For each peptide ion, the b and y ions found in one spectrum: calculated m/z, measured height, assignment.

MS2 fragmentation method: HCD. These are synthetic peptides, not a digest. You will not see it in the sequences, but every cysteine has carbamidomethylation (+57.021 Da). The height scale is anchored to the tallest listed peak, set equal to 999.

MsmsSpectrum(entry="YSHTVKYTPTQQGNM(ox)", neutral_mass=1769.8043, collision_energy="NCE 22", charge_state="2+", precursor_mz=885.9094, MZ=[166.053, 280.096, 337.118, 388.162, 465.176, 489.209, 588.278, 593.235, 716.373, 717.854, 746.365, 760.862, 791.335, 803.386, 804.378, 879.436, 892.383, 980.484, 1055.446, 1178.584, 1183.541, 1282.610, 1306.643, 1383.657, 1434.701], ab=[115, 154, 307, 154, 269, 154, 288, 135, 115, 154, 115, 826, 999, 538, 211, 250, 230, 922, 154, 77, 211, 96, 230, 135, 192], annotation=["y1", "y2", "y3", "b3", "y4", "b4", "b5", "y5", "b6", "b12++", "b13++", "y13++", "y7", "b14++", "y14++", "b7", "y8", "b8", "y9", "b10", "y10", "y11", "b11", "y12", "b12"])

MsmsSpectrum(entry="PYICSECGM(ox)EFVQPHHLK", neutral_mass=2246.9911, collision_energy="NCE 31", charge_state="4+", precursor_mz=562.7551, MZ=[147.113, 260.197, 261.123, 316.187, 374.207, 397.256, 429.751, 500.236, 503.285, 534.238, 534.315, 567.806, 621.270, 631.367, 641.324, 669.835, 749.850, 750.313, 759.426, 857.887, 858.494, 967.365, 1005.563, 1134.605], ab=[160, 110, 509, 50, 240, 220, 80, 110, 210, 400, 90, 260, 170, 999, 210, 370, 350, 270, 140, 40, 250, 80, 150, 120], annotation=["y1", "y2", "b2", "y5++", "b3", "y3", "y7++", "y12+++", "y8++", "b4", "y4", "y9++", "b5", "y5", "y10++", "y11++", "y12++", "b6", "y6", "y14++", "y7", "b8", "y8", "y9"])

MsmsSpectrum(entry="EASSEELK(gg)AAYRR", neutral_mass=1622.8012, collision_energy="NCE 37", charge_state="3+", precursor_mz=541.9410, MZ=[175.119, 201.087, 318.682, 439.751, 496.293, 560.815, 565.320, 625.336, 636.358, 668.852, 712.368, 747.887], ab=[210, 80, 60, 190, 390, 669, 40, 629, 100, 729, 999, 180], annotation=["y1", "b2", "y5++", "y6++", "y7++", "y8++", "y4", "y9++", "y5", "y10++", "y11++", "y12++"])